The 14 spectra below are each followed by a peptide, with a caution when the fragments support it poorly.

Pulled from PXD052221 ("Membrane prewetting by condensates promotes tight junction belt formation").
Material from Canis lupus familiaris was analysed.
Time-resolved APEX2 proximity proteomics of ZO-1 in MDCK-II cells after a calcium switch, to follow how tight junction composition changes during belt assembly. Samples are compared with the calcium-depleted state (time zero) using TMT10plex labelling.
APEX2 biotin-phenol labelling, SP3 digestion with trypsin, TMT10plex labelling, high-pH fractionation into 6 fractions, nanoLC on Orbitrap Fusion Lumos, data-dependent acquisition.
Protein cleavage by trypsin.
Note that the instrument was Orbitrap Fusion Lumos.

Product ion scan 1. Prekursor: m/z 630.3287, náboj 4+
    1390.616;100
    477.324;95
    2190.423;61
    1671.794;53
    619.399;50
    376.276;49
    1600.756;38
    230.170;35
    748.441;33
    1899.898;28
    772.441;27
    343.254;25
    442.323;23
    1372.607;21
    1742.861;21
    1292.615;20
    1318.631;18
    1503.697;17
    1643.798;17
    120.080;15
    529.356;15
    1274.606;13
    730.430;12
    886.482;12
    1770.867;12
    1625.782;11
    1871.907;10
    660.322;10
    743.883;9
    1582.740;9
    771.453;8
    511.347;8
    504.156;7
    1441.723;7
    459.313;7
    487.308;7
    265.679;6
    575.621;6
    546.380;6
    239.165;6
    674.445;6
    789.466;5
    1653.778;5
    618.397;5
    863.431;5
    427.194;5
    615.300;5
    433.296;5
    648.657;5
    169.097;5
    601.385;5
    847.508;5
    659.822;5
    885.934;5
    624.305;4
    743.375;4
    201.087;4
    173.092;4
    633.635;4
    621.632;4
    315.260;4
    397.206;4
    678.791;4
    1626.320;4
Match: [TMT6plex]-LVSQDNFGFDLPAVEAATK[TMT6plex] + a calcium ion in place of two protons (+37.947 Da) (site open) - 0.90
Labelled peaks:
1390.616,b10
477.324,y2
1671.794,b13
619.399,y4
376.276,y1
1600.756,b12
230.170,cleaved tag
748.441,y5
1899.898,b15
772.441,b5
343.254,b1
442.323,b2
1372.607,b10-H2O
1742.861,a14
1503.697,b11
1643.798,a13
120.080,Imm-F
529.356,b3
730.430,y5-H2O
886.482,b6
1770.867,b14
1871.907,a15
1582.740,b12-H2O
511.347,b3-H2O
459.313,y2-H2O
265.679,y3-H2O²⁺
239.165,y2²⁺
1653.778,b13-H2O
169.097,int. PA
601.385,y4-H2O
847.508,y6
743.375,y12²⁺
201.087,int. EA
173.092,int. AT
315.260,a1
397.206,int. PAVE

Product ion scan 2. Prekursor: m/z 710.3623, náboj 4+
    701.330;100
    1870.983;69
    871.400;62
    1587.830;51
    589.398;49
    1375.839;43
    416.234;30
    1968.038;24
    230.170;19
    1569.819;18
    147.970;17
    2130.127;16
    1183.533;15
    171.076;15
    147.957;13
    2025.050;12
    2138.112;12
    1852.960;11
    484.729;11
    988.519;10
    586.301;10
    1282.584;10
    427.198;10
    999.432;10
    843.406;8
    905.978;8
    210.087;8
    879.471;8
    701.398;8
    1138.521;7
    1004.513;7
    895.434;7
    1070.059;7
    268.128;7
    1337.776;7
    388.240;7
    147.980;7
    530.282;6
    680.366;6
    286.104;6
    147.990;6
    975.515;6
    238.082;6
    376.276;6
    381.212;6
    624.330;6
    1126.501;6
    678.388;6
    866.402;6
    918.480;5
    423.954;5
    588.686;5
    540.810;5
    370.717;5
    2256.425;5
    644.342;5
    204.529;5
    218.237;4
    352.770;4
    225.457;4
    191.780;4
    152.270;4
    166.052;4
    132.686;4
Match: [TMT6plex]-GEP[Oxidation]GDP[Oxidation]GPP[Oxidation]GLP[Oxidation]GP[Oxidation]SIRDEDGK[TMT6plex]R - 0.40
Labelled peaks:
701.330,b5
1870.983,y15
871.400,b7
1587.830,y12
589.398,y3
416.234,b2
1968.038,y16
230.170,cleaved tag
1569.819,y12-H2O
171.076,int. P[Oxidation]G
2025.050,y17
2138.112,y18
1852.960,y15-H2O
586.301,b4
843.406,a7
879.471,y14²⁺
1138.521,b10
1004.513,y17-NH3²⁺
268.128,int. P[Oxidation]GP
388.240,a2
286.104,int. P[Oxidation]GD
975.515,y16-H2O²⁺
381.212,int. PP[Oxidation]GL
624.330,y15³⁺
644.342,y9-NH3²⁺

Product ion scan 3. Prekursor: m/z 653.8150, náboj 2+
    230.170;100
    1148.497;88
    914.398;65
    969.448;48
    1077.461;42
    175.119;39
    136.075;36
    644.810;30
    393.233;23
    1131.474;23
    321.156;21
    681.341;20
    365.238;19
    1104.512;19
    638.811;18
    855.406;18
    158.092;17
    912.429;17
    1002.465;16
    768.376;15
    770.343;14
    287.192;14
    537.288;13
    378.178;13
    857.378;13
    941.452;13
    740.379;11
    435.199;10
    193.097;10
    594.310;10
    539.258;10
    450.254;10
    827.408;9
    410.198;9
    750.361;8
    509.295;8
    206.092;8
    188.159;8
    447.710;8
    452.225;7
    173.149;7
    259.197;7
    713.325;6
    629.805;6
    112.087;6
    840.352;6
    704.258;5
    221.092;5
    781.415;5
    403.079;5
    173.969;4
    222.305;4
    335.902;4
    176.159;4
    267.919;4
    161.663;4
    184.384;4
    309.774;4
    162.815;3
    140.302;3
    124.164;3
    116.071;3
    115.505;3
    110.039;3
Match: [TMT6plex]-YGSGSSSGGYR - 0.99
Labelled peaks:
230.170,cleaved tag
914.398,y10
969.448,b9
175.119,y1
136.075,Imm-Y
644.810,precursor-H2O²⁺
393.233,b1
321.156,y2-NH3
681.341,b5
365.238,a1
855.406,b7
158.092,y1-NH3
912.429,b8
768.376,b6
770.343,y8
537.288,b3
378.178,y3-NH3
857.378,y9
941.452,a9
740.379,a6
435.199,y4-NH3
193.097,int. GY-CO
594.310,b4
539.258,y5
450.254,b2
827.408,a7
750.361,b6-H2O
509.295,a3
452.225,y4
713.325,y7
112.087,Imm-R-NH3
840.352,y9-NH3
221.092,int. GY

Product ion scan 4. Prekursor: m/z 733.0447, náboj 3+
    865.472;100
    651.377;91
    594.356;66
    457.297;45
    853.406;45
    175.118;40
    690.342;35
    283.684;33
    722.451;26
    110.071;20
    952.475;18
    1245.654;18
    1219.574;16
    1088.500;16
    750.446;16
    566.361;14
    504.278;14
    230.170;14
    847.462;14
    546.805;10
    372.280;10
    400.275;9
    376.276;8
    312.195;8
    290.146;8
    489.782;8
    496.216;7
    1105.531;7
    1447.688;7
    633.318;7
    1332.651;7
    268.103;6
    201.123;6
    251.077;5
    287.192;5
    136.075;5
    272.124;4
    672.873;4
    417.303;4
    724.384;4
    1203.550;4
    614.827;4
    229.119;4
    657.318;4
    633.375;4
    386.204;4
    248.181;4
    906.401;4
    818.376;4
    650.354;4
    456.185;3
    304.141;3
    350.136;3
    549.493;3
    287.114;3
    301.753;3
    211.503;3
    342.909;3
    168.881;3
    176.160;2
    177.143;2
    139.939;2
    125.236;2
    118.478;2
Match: [TMT6plex]-GLGHGVDLNH[Oxidation]VYGETLDR - 0.90
Labelled peaks:
865.472,b7
651.377,b5
594.356,b4
457.297,b3
853.406,y7
175.118,y1
690.342,y6
722.451,a6
110.071,Imm-H
952.475,y8
1245.654,b10
1219.574,y10
1088.500,y9-NH3
750.446,b6
566.361,a4
504.278,y4
230.170,cleaved tag
847.462,b7-H2O
546.805,b9²⁺
372.280,a2
400.275,b2
290.146,y2
489.782,b8²⁺
496.216,int. DLNH[Oxidation]
1105.531,y9
1447.688,y12
633.318,y5
1332.651,y11
268.103,int. NH[Oxidation]
201.123,int. DL-CO
287.192,b1
136.075,Imm-Y
272.124,int. GVD
229.119,int. DL
386.204,y3-NH3
350.136,int. YGE

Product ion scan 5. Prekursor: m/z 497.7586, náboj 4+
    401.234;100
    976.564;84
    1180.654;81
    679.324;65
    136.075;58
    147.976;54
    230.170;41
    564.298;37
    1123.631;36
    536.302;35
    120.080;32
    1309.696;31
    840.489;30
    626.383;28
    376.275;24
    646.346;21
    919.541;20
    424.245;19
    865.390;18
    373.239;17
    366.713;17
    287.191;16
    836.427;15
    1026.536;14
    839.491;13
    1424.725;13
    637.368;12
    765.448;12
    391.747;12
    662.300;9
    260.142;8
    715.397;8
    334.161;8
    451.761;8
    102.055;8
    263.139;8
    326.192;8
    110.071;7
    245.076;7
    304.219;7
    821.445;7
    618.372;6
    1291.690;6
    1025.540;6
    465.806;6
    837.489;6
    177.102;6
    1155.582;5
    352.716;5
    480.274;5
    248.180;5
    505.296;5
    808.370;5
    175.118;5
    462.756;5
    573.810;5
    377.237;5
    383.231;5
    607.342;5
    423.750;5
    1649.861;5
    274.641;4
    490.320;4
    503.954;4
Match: [TMT6plex]-GNYDEGFGHRPH[Oxidation]K[TMT6plex] - 0.45; [TMT6plex]-GNYDEGFGHRP[Oxidation]HK[TMT6plex] - 0.30
The peaks do not settle the modification site.
Labelled peaks, taking the likeliest candidate:
401.234,b2
976.564,y6
1180.654,y8
679.324,b4
136.075,Imm-Y
230.170,cleaved tag
564.298,b3
1123.631,y7
536.302,a3
120.080,Imm-F
1309.696,y9
626.383,y3
376.275,y1
646.346,y9-H2O²⁺
919.541,y5
865.390,b6
373.239,a2
287.191,b1
1424.725,y10
391.747,y4²⁺
662.300,b4-NH3
451.761,y5-NH3²⁺
102.055,Imm-E
326.192,y6³⁺
110.071,Imm-H
245.076,int. DE
1291.690,y9-H2O
480.274,y6-NH3²⁺
808.370,b5

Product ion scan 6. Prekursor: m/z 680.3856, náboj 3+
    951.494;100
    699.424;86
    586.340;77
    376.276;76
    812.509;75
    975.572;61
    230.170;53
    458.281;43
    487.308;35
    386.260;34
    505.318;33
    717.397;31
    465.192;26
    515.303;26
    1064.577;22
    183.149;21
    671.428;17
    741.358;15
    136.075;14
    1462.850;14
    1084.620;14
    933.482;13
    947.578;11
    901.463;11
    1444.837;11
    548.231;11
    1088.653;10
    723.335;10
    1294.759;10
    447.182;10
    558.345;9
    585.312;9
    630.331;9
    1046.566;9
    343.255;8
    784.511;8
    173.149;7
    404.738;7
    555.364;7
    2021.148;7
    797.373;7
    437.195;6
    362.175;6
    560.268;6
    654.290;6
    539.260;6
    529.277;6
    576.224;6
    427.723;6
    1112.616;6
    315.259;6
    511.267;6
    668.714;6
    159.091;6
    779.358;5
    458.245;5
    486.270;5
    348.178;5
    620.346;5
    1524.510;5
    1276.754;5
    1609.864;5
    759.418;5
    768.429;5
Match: [TMT6plex]-LDQLIYIPLPDEK[TMT6plex], carrying an aluminium ion in place of three protons (+23.958 Da) at an undetermined site - 0.90
Labelled peaks:
951.494,y6
699.424,b4
586.340,b3
376.276,y1
812.509,b5
975.572,b6
230.170,cleaved tag
458.281,b2
487.308,y2-H2O
505.318,y2
1064.577,y7
671.428,a4
741.358,y4
136.075,Imm-Y
933.482,y6-H2O
947.578,a6
1088.653,b7
447.182,int. PLPD[Cation:Al]
558.345,a3
1046.566,y7-H2O
343.255,b1
784.511,a5
362.175,y4-H2O²⁺
576.224,int. PLPD[Cation:Al]E
427.723,y5²⁺
315.259,a1

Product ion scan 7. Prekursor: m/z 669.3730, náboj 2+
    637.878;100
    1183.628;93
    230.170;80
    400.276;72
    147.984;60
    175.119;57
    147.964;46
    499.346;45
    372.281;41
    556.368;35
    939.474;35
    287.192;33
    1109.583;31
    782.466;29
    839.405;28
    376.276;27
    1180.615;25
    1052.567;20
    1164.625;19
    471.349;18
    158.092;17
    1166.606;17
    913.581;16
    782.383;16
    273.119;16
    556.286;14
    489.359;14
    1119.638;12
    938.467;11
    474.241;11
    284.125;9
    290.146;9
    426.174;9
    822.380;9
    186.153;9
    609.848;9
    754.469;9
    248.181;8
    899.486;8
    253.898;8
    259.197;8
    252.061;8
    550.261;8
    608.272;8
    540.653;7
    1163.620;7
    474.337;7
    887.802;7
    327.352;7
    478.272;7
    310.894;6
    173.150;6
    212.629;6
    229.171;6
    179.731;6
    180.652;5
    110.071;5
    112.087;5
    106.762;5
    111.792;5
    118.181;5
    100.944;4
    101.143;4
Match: [TMT6plex]-GLVGPELH[Oxidation]DR - 0.75
Labelled peaks:
230.170,cleaved tag
400.276,b2
175.119,y1
499.346,b3
372.281,a2
556.368,b4
287.192,b1
782.466,b6
839.405,y7
471.349,a3
158.092,y1-NH3
782.383,y6
273.119,y2-NH3
556.286,y4
938.467,y8
284.125,int. GPE
290.146,y2
426.174,y3-NH3
822.380,y7-NH3
754.469,a6
259.197,a1
608.272,int. PELH[Oxidation]D
1163.620,b9
110.071,Imm-H
112.087,Imm-R-NH3

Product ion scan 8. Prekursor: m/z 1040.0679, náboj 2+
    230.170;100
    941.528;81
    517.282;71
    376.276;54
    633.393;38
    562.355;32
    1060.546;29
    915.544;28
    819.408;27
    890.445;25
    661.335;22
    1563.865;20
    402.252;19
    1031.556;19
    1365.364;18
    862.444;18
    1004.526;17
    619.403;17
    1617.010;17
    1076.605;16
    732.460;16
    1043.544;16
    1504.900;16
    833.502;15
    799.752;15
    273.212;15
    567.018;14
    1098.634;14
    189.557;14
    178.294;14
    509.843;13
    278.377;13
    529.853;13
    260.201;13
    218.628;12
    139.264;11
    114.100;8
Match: [TMT6plex]-ATDGSGTALGWTVAWK[TMT6plex] - 0.99
Labelled peaks:
230.170,cleaved tag
517.282,b3
376.276,y1
633.393,y3
562.355,y2
1060.546,b10
819.408,b7
890.445,b8
661.335,b5
402.252,b2
1031.556,precursor-NH3²⁺
862.444,a8
1076.605,y7
732.460,y4
833.502,y5
273.212,a1

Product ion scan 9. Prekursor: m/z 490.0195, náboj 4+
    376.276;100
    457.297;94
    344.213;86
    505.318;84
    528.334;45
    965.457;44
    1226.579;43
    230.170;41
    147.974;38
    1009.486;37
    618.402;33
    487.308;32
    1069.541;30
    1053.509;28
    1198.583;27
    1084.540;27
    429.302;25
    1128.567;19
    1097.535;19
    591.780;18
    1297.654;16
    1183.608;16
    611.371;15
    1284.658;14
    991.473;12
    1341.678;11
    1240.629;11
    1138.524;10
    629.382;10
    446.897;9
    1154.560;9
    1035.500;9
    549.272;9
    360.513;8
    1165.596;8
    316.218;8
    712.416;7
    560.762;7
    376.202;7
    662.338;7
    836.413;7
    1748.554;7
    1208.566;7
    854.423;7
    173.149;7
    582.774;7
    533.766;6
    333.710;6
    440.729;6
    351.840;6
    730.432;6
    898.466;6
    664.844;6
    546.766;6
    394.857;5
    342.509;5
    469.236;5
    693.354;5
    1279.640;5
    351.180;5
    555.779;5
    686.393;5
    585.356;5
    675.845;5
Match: [TMT6plex]-NLATTVTEEILEK[TMT6plex] with a calcium ion in place of two protons (+37.947 Da) (unlocalised) - 0.90
Labelled peaks:
376.276,y1
457.297,b2
344.213,b1
505.318,y2
528.334,b3
1226.579,b9
230.170,cleaved tag
618.402,y3
487.308,y2-H2O
1069.541,a8
1198.583,a9
429.302,a2
1128.567,y7
1097.535,b8
611.371,b4-H2O
629.382,b4
316.218,a1
712.416,b5-H2O
1208.566,b9-H2O
730.432,b5
664.844,y9²⁺
555.779,y7-H2O²⁺

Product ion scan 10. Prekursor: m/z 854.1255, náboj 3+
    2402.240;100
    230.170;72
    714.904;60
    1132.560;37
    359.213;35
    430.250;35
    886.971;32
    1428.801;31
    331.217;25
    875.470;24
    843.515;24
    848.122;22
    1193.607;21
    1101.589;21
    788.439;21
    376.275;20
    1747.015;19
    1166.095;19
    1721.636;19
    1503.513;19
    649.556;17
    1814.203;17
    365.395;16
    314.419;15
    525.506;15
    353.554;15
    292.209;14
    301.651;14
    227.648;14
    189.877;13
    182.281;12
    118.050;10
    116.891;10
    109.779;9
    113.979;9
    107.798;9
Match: [TMT6plex]-EATTGVSQEPTSGSRPEVAAK[TMT6plex] - 0.90
Labelled peaks:
230.170,cleaved tag
714.904,y12²⁺
1132.560,b9
359.213,b1
430.250,b2
886.971,y15²⁺
1428.801,y12
331.217,a1
875.470,b7
843.515,y6
848.122,precursor-H2O³⁺
1101.589,y20²⁺
788.439,b6
376.275,y1

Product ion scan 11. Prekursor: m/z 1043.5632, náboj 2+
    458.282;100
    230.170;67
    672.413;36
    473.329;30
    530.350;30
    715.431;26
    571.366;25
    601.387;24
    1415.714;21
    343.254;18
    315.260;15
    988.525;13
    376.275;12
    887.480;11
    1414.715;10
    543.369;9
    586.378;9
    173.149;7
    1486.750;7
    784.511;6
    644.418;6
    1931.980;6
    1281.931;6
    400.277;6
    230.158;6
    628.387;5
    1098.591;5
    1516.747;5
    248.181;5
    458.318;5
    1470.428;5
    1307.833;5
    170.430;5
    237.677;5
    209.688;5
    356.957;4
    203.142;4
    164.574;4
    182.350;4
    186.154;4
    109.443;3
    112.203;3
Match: [TMT6plex]-LDITPNSGATGN[Deamidated]NAGPK[TMT6plex] - 0.95
Labelled peaks:
458.282,b2
230.170,cleaved tag
672.413,b4
473.329,y2
530.350,y3
715.431,y5
571.366,b3
601.387,y4
343.254,b1
315.260,a1
988.525,y8
376.275,y1
887.480,y7
1414.715,y13
543.369,a3
644.418,a4
1098.591,b9

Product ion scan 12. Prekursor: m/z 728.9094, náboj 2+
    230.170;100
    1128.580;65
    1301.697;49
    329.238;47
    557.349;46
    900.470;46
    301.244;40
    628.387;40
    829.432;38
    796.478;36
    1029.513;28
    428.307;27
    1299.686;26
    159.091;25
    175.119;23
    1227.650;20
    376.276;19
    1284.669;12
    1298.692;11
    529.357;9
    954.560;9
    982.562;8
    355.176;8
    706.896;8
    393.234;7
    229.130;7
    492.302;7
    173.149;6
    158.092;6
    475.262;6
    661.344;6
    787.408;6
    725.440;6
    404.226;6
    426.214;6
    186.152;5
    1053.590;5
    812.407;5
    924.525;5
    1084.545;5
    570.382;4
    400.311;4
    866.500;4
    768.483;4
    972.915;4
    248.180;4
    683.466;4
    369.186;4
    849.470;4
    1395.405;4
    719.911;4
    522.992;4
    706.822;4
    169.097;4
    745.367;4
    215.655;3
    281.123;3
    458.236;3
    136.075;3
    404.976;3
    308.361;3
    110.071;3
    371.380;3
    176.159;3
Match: [TMT6plex]-VVEAPAWAGTAR - 0.99
Labelled peaks:
230.170,cleaved tag
1128.580,y11
329.238,b1
557.349,b3
900.470,y9
301.244,a1
628.387,b4
829.432,y8
796.478,b6
1029.513,y10
428.307,b2
159.091,Imm-W
175.119,y1
529.357,a3
954.560,a7
982.562,b7
355.176,int. PAW
229.130,y2-NH3
158.092,y1-NH3
475.262,y5
661.344,y6
725.440,b5
404.226,y4
426.214,int. APAW
1053.590,b8
812.407,y8-NH3
400.311,a2
768.483,a6
719.911,precursor-H2O²⁺
169.097,int. AP
458.236,y5-NH3

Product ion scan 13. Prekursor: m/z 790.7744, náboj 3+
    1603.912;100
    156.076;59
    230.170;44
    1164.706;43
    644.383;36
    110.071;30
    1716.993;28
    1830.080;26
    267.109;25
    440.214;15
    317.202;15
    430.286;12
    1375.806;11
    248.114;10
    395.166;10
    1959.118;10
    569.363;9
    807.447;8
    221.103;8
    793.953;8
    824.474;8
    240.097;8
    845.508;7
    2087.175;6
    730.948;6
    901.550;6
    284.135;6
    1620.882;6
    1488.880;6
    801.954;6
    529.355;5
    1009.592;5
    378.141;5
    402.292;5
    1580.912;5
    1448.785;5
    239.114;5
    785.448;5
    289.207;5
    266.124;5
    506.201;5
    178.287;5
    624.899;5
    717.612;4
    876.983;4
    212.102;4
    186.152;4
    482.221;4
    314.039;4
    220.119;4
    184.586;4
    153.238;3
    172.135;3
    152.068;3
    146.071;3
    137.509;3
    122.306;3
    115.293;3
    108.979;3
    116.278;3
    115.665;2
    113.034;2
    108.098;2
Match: [TMT6plex]-SIVDYK[TMT6plex]PNLDLLEQQH - 0.99
Labelled peaks:
1603.912,b10
156.076,y1
230.170,cleaved tag
1164.706,b6
644.383,b4
110.071,Imm-H
1716.993,b11
1830.080,b12
267.109,y2-NH3
440.214,int. PNLD
317.202,b1
430.286,b2
1375.806,b8
395.166,y3-NH3
1959.118,b13
569.363,int. K[TMT6plex]PN
807.447,b5
793.953,b10-NH3²⁺
2087.175,b14
284.135,y2
1488.880,b9
529.355,b3
402.292,a2
289.207,a1
266.124,y2-H2O
212.102,int. PN

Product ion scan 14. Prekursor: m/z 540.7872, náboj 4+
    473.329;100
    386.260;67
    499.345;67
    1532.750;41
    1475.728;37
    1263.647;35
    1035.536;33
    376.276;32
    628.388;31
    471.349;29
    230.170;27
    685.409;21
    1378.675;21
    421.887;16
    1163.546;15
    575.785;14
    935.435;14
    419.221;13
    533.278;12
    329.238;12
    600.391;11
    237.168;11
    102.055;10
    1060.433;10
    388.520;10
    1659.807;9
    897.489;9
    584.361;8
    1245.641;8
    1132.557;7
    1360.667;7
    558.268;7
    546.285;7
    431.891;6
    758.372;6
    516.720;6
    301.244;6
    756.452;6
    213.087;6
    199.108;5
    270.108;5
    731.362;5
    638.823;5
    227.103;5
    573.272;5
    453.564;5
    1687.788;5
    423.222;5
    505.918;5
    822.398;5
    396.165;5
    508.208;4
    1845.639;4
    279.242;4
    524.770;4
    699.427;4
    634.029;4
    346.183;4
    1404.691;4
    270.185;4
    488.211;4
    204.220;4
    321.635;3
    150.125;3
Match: [TMT6plex]-VGLEGPDIDLQGPEPK[TMT6plex] plus a calcium ion in place of two protons (+37.947 Da), site not determined - 0.90
Labelled peaks:
473.329,y2
386.260,b2
499.345,b3
1532.750,y12
1475.728,y11
1263.647,y9
376.276,y1
628.388,b4
471.349,a3
230.170,cleaved tag
685.409,b5
1378.675,y10
1163.546,b9
575.785,y8²⁺
329.238,b1
600.391,a4
237.168,y2²⁺
102.055,Imm-E
897.489,b7
584.361,y3-H2O
1245.641,y9-H2O
1132.557,y8-H2O
1360.667,y10-H2O
758.372,y12-NH3²⁺
301.244,a1
756.452,y5
213.087,int. PD
199.108,int. PE-CO
270.108,int. GPD
227.103,int. PE
822.398,y13-H2O²⁺
508.208,int. ID[Cation:Ca]LQ
699.427,y4
1404.691,b11